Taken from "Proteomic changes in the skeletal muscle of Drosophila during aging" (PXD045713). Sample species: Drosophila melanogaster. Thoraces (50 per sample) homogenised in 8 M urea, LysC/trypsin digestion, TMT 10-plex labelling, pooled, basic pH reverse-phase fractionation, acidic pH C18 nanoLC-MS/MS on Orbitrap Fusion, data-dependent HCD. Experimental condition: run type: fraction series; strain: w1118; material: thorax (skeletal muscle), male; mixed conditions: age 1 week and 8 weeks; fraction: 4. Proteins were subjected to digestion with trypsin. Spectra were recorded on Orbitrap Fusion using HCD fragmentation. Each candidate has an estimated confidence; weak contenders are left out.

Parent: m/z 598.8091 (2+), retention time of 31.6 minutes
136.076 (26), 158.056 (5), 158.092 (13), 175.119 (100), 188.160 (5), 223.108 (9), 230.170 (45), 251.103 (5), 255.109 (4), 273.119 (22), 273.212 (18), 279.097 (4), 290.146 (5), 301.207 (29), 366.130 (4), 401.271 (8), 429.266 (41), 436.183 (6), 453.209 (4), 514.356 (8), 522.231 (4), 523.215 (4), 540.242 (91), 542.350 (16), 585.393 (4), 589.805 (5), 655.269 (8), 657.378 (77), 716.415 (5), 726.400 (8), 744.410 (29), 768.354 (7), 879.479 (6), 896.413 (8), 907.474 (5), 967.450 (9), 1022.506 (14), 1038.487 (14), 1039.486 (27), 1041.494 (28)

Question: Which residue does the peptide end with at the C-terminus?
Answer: Residue: arginine (R).

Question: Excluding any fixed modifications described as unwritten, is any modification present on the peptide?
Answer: Yes, record a TMT 6/10/11-plex tag on the N-terminus.

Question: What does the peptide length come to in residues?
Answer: Residues: 8.

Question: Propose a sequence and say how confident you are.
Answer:
  (+229.16)-AQLDSYDR, 99%

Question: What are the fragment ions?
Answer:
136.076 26 imm Y
158.056 5 n/a
158.092 13 y_1-17
175.119 100 y_1
188.160 5 n/a
223.108 9 internal SY-28
230.170 45 tag ion
251.103 5 internal SY
255.109 4 n/a
273.119 22 y_2-17
273.212 18 a_1
279.097 4 internal YD
290.146 5 y_2
301.207 29 b_1
366.130 4 internal DSY
401.271 8 a_2
429.266 41 b_2
436.183 6 y_3-17
453.209 4 y_3
514.356 8 a_3
522.231 4 y_4-18
523.215 4 y_4-17
540.242 91 y_4
542.350 16 b_3
585.393 4 n/a
589.805 5 parent-18^2
655.269 8 y_5
657.378 77 b_4
716.415 5 a_5
726.400 8 b_5-18
744.410 29 b_5
768.354 7 y_6
879.479 6 a_6
896.413 8 y_7
907.474 5 b_6
967.450 9 n/a
1022.506 14 b_7
1038.487 14 n/a
1039.486 27 n/a
1041.494 28 n/a

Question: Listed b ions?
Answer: b1, b2, b3, b4, b5, b6 and b7.

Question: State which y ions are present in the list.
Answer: y1, y2, y3, y4, y5, y6 and y7.